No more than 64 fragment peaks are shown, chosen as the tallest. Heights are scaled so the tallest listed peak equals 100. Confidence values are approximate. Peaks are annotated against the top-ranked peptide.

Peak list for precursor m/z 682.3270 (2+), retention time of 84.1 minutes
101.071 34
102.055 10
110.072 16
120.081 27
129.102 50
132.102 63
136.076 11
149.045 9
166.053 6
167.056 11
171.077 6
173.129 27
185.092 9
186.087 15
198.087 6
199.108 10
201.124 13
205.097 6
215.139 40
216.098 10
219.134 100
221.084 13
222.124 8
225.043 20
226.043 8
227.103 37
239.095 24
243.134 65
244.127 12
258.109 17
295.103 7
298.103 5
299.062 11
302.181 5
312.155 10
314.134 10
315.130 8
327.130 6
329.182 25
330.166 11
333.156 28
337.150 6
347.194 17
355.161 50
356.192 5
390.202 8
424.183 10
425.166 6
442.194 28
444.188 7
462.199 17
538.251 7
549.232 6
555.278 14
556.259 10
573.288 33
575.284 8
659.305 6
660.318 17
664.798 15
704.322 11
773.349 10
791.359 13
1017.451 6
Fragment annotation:
132.10,y1
219.13,y2
347.19,y3
573.29,y5
660.32,y6
243.13,b2
390.20,b3
575.28,b5
704.32,b6
791.36,b7
1017.45,b9
201.12,y2-H2O
329.18,y3-H2O
330.17,y3-NH3
555.28,y5-H2O
556.26,y5-NH3
773.35,b7-H2O
215.14,a2
185.09,internal-SP
186.09,internal-GQ
198.09,internal-QS-H2O
199.11,internal-PE-CO
205.10,internal-FG
216.10,internal-QS
227.10,internal-PE
258.11,internal-QE
314.13,internal-ESP
315.13,internal-GQE
333.16,internal-FGQ
337.15,internal-PEQ-H2O
355.16,internal-PEQ
442.19,internal-QESP
462.20,internal-EFGQ
101.07,immonium Q
102.06,immonium E
120.08,immonium F
Best candidate: IEFGQESPEQSL
Conf.: 0.99
Chemical formula: C59H90N14O23
Precursor error: +6.7 ppm
Matched intensity: 71%
Backbone bonds with an ion: 8 of 11
Source protein: Microtubule-associated protein 1B (MAP1B, P46821)
Position in protein: 1647-1658
Stretches of unproven order: I1-E2, G4-Q5, P8-E9

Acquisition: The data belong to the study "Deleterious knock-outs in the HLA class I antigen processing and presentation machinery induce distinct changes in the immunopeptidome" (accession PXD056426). Biological source: Homo sapiens. The sample: strain: HAP1; material: cultured cells; extract: HLA class I immunopeptides (W6/32 immunoprecipitation). No protease step here; the peptides were measured undigested. The instrument in this experiment was Q Exactive HF; ions were fragmented by HCD.